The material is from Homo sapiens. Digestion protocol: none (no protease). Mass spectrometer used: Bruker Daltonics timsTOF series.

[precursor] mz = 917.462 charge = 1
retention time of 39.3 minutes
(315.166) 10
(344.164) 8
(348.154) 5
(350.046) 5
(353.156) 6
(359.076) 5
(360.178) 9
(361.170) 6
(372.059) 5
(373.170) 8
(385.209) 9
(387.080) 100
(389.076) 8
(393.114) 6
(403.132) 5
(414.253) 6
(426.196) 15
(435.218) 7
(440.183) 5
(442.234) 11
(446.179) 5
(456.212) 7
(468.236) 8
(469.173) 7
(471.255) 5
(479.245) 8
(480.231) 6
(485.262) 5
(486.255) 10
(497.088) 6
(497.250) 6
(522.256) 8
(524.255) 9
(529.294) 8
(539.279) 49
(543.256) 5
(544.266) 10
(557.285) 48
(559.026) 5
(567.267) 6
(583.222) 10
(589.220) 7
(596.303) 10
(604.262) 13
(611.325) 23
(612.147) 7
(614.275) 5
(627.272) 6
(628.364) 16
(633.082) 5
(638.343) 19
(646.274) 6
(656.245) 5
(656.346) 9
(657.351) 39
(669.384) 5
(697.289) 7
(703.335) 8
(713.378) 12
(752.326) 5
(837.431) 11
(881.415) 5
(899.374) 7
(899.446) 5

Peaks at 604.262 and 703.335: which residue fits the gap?
The peaks are 99.073 apart, matching valine (V) with residue mass 99.068.

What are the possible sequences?
1. TIVGDAVGW	0.99

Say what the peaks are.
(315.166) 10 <?>
(344.164) 8 <?>
(348.154) 5 <?>
(350.046) 5 <?>
(353.156) 6 <?>
(359.076) 5 <?>
(360.178) 9 <?>
(361.170) 6 <y3+>
(372.059) 5 <?>
(373.170) 8 <?>
(385.209) 9 <int. IVGD>
(387.080) 100 <?>
(389.076) 8 <?>
(393.114) 6 <?>
(403.132) 5 <?>
(414.253) 6 <?>
(426.196) 15 <?>
(435.218) 7 <?>
(440.183) 5 <?>
(442.234) 11 <?>
(446.179) 5 <?>
(456.212) 7 <?>
(468.236) 8 <b5-H2O+>
(469.173) 7 <?>
(471.255) 5 <?>
(479.245) 8 <?>
(480.231) 6 <?>
(485.262) 5 <?>
(486.255) 10 <b5+>
(497.088) 6 <?>
(497.250) 6 <?>
(522.256) 8 <?>
(524.255) 9 <?>
(529.294) 8 <a6+>
(539.279) 49 <b6-H2O+>
(543.256) 5 <?>
(544.266) 10 <?>
(557.285) 48 <b6+>
(559.026) 5 <?>
(567.267) 6 <?>
(583.222) 10 <?>
(589.220) 7 <?>
(596.303) 10 <?>
(604.262) 13 <y6+>
(611.325) 23 <?>
(612.147) 7 <?>
(614.275) 5 <?>
(627.272) 6 <?>
(628.364) 16 <a7+>
(633.082) 5 <?>
(638.343) 19 <b7-H2O+>
(646.274) 6 <?>
(656.245) 5 <?>
(656.346) 9 <b7+>
(657.351) 39 <?>
(669.384) 5 <?>
(697.289) 7 <?>
(703.335) 8 <y7+>
(713.378) 12 <b8+>
(752.326) 5 <?>
(837.431) 11 <?>
(881.415) 5 <?>
(899.374) 7 <?>
(899.446) 5 <parent-H2O+>

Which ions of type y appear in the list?
y3, y6 and y7.

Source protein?
DEP domain-containing mTOR-interacting protein (DEPTOR, Q8TB45), residues 332 to 340.

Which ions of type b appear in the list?
b5, b6, b7 and b8.

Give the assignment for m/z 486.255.
m/z 486.255, ion b5+, the first 5 residues (TIVGD), charge 1+.